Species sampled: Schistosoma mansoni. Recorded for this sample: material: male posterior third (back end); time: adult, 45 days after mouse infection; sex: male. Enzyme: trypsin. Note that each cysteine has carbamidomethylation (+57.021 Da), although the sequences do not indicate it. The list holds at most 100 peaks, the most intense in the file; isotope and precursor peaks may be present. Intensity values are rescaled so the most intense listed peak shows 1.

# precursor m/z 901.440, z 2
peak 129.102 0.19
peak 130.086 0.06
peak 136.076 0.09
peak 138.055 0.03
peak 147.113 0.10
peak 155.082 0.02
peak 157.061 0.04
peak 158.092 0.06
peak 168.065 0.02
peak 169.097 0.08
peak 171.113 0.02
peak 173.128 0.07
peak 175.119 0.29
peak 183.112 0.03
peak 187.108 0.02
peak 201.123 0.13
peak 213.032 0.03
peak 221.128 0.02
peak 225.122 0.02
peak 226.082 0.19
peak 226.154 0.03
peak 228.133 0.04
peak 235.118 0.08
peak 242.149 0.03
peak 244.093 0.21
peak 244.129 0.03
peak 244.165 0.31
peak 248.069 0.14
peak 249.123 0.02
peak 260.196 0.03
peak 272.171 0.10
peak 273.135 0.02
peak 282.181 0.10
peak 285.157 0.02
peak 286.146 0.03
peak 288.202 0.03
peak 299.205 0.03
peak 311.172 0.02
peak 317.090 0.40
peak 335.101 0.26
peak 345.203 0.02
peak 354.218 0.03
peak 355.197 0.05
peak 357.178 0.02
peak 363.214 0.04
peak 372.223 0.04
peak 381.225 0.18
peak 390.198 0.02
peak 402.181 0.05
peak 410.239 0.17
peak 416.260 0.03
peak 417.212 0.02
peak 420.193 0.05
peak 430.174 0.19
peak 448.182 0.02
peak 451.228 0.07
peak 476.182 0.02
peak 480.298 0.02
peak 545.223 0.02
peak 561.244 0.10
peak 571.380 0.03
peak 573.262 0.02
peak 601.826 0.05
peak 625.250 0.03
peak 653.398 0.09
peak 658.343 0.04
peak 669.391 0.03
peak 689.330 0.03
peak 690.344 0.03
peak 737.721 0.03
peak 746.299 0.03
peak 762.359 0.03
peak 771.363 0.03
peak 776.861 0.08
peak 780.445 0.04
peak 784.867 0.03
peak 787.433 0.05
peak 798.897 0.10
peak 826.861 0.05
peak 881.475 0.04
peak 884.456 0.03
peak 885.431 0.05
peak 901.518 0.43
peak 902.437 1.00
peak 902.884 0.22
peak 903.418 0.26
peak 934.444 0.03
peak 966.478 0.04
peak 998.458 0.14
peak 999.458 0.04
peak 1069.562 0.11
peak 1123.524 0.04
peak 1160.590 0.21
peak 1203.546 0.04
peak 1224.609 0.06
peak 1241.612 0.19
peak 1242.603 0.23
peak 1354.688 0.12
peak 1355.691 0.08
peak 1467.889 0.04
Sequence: SCSLIGDSTTTAQVHPK
Match confidence: very high
Modifications: only the fixed ones | Elemental formula: C74H124N22O28S | Calculated mass: 1800.8676 Da | Matched intensity: 30% | Bonds covered: 11 of 16 | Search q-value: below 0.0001 | Protein: Putative fad oxidoreductase (A0A3Q0KKL2) | Protein's organism: Schistosoma mansoni
Peak labels: 129.102 (y1-H2O); 130.086 (y1-NH3); 147.113 (y1); 226.154 (y2-H2O); 244.165 (y2); 248.069 (b2); 317.090 (b3-H2O); 335.101 (b3); 363.214 (y3-H2O); 381.225 (y3); 420.193 (a4); 430.174 (b4-H2O); 448.182 (b4); 480.298 (y4); 771.363 (b15-NH3^2); 780.445 (y7); 881.475 (y8); 1069.562 (y10); 1224.609 (y12-NH3); 1241.612 (y12); 1354.688 (y13); 1355.691 (y13 isotope)